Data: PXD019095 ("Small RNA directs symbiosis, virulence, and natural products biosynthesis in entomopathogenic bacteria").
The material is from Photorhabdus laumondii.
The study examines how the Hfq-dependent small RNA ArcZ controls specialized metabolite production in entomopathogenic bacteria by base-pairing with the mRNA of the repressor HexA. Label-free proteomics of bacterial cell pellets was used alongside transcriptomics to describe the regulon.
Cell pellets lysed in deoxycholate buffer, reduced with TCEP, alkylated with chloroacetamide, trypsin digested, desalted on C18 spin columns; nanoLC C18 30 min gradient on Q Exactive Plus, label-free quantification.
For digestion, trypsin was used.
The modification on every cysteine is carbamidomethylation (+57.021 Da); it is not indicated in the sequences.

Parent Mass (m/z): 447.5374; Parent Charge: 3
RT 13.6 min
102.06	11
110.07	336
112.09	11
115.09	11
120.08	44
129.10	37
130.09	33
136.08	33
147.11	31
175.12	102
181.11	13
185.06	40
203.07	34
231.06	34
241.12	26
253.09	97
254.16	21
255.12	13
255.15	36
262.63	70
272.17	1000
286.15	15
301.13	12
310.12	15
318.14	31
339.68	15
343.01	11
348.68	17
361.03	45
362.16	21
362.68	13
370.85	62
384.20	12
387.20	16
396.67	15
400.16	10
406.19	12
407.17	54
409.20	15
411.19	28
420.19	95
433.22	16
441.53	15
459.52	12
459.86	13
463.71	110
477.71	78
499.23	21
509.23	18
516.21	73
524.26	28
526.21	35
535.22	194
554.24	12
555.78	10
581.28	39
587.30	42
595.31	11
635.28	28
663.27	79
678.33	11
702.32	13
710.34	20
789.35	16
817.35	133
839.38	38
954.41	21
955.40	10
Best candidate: DDERFPGHDPR
Reliability: almost certain, 99%
Molecular formula: C56H81N19O20; Precursor error: -0.1 ppm; Bonds covered: 9 of 10; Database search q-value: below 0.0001; Protein match: 2,3-bisphosphoglycerate-dependent phosphoglycerate mutase (gpmA, Q7N6S0); Position in protein: 129-139; Observed mass: 1339.590 Da; Order not shown by the fragments: E3-R4
Peak labels: y(1) = 175.12, y(2) = 272.17, y(3) = 387.20, y(4) = 524.26, y(4)++ = 262.63, y(5) = 581.28, y(6) = 678.33, y(9)++ = 555.78, y(9)+++ = 370.85, y(10)+++ = 409.20, b(2) = 231.06, b(4) = 516.21, b(5) = 663.27, b(7) = 817.35, b(8) = 954.41, b(8)++ = 477.71, b(9)++ = 535.22, y(2)-H2O = 254.16, y(2)-NH3 = 255.15, b(9)-H2O++ = 526.21, a(2) = 203.07, a(5) = 635.28, a(7) = 789.35, prec-H2O+++ = 441.53, HD internal = 253.09, ER internal = 286.15, GHD internal = 310.12, PGHD internal = 407.17, ERF internal = 433.22, E immonium = 102.06, H immonium = 110.07, R-NH3 immonium = 112.09, F immonium = 120.08, b(8) 13C = 955.40